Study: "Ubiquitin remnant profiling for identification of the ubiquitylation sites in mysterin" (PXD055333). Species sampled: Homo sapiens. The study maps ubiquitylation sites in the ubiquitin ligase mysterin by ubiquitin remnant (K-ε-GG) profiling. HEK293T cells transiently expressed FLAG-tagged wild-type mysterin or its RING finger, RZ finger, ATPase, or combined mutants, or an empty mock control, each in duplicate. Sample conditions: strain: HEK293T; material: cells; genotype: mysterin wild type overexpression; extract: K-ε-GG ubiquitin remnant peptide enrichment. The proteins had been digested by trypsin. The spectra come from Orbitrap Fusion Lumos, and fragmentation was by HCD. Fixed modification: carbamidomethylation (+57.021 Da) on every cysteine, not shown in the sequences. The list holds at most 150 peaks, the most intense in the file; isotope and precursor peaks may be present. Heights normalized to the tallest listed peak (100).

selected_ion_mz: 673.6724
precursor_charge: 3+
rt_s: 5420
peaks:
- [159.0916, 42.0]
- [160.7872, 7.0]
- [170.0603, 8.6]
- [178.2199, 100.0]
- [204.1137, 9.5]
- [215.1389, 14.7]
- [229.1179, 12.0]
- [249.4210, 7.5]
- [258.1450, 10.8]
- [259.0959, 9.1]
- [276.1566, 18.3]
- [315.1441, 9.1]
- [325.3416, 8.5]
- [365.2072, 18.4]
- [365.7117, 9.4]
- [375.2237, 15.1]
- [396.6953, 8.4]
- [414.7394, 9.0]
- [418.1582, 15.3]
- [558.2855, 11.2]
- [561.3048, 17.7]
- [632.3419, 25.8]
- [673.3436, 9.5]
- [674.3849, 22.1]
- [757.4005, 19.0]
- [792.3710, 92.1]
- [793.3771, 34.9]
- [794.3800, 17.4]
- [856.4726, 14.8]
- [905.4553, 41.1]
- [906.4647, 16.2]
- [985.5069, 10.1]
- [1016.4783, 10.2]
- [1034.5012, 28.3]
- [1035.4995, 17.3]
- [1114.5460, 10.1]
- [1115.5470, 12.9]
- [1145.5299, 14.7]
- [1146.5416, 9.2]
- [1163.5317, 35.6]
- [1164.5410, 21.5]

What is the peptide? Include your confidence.
WQK[GG]SIVEELCAWVEK
How sure: 99%
Other possibilities: none

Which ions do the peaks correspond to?
159.0916 imm W
229.1179 internal VE
258.1450 y2-H2O
276.1566 y2
315.1441 b2
375.2237 y3
396.6953 y6^2+
418.1582 internal CAW
561.3048 y4
632.3419 y5
757.4005 b5
792.3710 y6
793.3771 y6 iso1
794.3800 y6 iso2
856.4726 b6
905.4553 y7
906.4647 y7 iso1
985.5069 b7
1016.4783 y8-H2O
1034.5012 y8
1035.4995 y8 iso1
1114.5460 b8
1115.5470 b8 iso1
1145.5299 y9-H2O
1146.5416 y9-H2O iso1
1163.5317 y9
1164.5410 y9 iso1